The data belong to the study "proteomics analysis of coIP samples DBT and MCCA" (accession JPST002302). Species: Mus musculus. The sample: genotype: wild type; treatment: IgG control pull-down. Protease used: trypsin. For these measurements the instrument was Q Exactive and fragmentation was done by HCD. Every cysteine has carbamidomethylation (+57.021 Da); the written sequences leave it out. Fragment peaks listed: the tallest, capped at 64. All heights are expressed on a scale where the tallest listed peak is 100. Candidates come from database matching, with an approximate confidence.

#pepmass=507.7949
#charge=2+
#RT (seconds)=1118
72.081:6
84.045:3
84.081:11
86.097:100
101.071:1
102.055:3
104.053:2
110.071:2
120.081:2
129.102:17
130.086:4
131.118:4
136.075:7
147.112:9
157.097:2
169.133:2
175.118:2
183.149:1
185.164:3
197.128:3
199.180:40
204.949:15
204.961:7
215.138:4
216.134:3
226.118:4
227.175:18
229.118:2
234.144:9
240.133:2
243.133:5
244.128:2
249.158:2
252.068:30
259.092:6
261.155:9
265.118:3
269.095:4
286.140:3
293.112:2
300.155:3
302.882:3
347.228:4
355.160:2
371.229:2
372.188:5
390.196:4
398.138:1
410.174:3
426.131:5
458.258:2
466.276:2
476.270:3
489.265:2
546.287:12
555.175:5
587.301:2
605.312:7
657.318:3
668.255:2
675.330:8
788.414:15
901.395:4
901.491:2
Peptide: LLLEGVENK
Certainty: confident
Modifications: none; Elemental formula: C45H79N11O15; Share of listed intensity explained: 64%; Cleavages seen: 8 of 8; Protein match: Long-chain-fatty-acid--CoA ligase 1 (Acsl1, P41216); Species: Mus musculus; Observed mass: 1013.575 Da
What each peak is:
- imm V, 72.08
- imm E-H2O, 84.05
- imm K-NH3, 84.08
- imm L/I, 86.10
- imm E, 102.06
- y1-H2O, 129.10
- y1-NH3, 130.09
- y1, 147.11
- int. GV, 157.10
- a2, 199.18
- int. LE-CO, 215.14
- b2, 227.18
- int. VE, 229.12
- int. LE, 243.13
- y2-NH3, 244.13
- y2, 261.16
- int. EGV, 286.14
- int. LEG, 300.16
- y3-H2O, 372.19
- y3, 390.20
- y4, 489.27
- y5, 546.29
- y6-H2O, 657.32
- y6, 675.33
- y7, 788.41
- y8, 901.49